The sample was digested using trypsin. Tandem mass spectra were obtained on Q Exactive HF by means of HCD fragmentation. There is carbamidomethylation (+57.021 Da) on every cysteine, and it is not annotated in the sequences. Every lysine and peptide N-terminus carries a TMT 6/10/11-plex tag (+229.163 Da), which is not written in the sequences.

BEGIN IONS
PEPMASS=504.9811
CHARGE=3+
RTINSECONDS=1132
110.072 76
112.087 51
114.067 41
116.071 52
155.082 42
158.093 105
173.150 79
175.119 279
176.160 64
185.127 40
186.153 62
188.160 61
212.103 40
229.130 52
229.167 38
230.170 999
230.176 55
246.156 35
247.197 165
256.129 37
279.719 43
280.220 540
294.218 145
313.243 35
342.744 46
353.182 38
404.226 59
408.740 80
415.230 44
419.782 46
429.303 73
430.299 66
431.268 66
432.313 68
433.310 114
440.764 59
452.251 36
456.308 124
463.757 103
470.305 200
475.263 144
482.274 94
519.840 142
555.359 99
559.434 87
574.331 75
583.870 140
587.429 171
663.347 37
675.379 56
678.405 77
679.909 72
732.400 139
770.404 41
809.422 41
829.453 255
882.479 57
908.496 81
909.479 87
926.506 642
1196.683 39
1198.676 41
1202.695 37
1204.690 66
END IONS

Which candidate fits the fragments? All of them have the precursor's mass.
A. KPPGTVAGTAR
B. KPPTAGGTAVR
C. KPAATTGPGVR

Choice A, KPPGTVAGTAR. The counts of b and y ions that match are 19 for A, 9 for B and 8 for C.

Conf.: confident, 99%
Identified fragments: 175.119 -> y1 +R, 246.156 -> y2 +A, 404.226 -> y4 +GT, 475.263 -> y5 +A, 574.331 -> y6 +V, 675.379 -> y7 +T, 732.400 -> y8 +G, 829.453 -> y9 +P, 415.230 -> y9++, 926.506 -> y10 +P, 463.757 -> y10++, 587.429 -> b1 +K, 294.218 -> b1++, 342.744 -> b2++ +P, 419.782 -> b4++ +PG, 470.305 -> b5++ +T, 519.840 -> b6++ +V, 555.359 -> b7++ +A, 583.870 -> b8++ +G, 158.093 -> y1-NH3, 229.130 -> y2-NH3, 908.496 -> y10-H2O, 909.479 -> y10-NH3, 559.434 -> a1, 155.082 -> int(PG), 256.129 -> int(PGT), 353.182 -> int(PPGT), 452.251 -> int(PPGTV), 112.087 -> imm(R-NH3), 230.170 -> intact tag